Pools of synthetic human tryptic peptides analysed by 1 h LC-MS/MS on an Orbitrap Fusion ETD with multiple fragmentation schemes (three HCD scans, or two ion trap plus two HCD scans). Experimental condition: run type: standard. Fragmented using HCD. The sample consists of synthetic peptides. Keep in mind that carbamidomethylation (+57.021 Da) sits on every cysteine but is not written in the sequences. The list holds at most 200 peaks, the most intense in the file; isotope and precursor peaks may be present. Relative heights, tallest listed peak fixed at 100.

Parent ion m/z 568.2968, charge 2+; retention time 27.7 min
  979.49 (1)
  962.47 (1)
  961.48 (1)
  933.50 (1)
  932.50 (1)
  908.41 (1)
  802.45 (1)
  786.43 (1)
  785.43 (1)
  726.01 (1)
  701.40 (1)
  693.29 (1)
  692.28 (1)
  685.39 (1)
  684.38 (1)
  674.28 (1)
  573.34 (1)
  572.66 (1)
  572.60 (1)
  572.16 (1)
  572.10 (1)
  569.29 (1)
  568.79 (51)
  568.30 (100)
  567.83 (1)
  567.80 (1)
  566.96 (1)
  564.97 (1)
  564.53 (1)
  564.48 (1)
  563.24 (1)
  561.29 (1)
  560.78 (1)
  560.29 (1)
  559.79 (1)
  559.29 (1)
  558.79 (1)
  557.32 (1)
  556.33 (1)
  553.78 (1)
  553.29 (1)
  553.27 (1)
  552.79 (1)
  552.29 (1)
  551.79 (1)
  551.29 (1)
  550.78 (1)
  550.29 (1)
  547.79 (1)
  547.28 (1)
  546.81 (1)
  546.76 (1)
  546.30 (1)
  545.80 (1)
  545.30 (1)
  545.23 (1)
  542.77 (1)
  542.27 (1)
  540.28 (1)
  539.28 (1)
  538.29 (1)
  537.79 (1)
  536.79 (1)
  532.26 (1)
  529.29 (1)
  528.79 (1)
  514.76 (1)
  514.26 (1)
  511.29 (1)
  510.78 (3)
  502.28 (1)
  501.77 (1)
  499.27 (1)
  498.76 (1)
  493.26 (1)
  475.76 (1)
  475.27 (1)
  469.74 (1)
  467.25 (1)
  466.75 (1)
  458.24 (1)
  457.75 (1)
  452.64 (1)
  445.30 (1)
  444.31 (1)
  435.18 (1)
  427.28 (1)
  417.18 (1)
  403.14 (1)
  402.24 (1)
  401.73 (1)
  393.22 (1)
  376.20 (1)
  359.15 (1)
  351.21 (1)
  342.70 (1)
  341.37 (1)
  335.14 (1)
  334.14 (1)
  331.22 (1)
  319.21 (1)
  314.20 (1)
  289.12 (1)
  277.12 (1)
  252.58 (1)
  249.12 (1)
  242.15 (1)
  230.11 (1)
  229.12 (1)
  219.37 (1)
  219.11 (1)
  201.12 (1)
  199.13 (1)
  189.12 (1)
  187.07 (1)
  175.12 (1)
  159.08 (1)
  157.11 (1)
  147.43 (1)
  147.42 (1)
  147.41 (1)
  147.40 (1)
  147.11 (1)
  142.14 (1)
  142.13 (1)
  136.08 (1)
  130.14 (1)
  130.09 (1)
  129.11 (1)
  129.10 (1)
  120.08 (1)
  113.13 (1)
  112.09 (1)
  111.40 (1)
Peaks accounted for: 112.09 (Imm-R-NH3) | 120.08 (Imm-F) | 129.11 (Imm-R) | 157.11 (y1-H2O) | 159.08 (a2) | 175.12 (y1) | 187.07 (b2) | 219.11 (internal AF) | 230.11 (internal TQ) | 249.12 (internal FT) | 314.20 (y2-NH3) | 331.22 (y2) | 334.14 (b3) | 335.14 (b3 isotope) | 342.70 (y5-NH3^2) | 351.21 (y5^2) | 359.15 (internal TQE) | 393.22 (y6-NH3^2) | 401.73 (y6^2) | 402.24 (y6^2 isotope) | 417.18 (b4-H2O) | 427.28 (y3-NH3) | 435.18 (b4) | 444.31 (y3) | 445.30 (y3 isotope) | 466.75 (y7-NH3^2) | 467.25 (y7-NH3^2 isotope) | 475.27 (y7^2) | 501.77 (y8-H2O^2) | 502.28 (y8-NH3^2) | 510.78 (y8^2) | 511.29 (y8^2 isotope) | 545.23 (b5-H2O) | 556.33 (y4-NH3) | 559.29 (precursor-H2O^2) | 559.79 (precursor-NH3^2) | 560.29 (precursor-NH3^2 isotope) | 563.24 (b5) | 568.30 (precursor^2) | 573.34 (y4) | 674.28 (b6-H2O) | 684.38 (y5-NH3) | 692.28 (b6) | 701.40 (y5) | 785.43 (y6-NH3) | 786.43 (y6-NH3 isotope) | 802.45 (y6) | 932.50 (y7-NH3) | 933.50 (y7-NH3 isotope) | 961.48 (b8) | 962.47 (b8 isotope)
Best hit: DAFTQELRR
ID confidence: 99%
Mods: none | Calculated mass: 1134.5782 Da | Precursor error: +0.8 ppm | Intensity explained: 67% | Observed mass: 1134.579 Da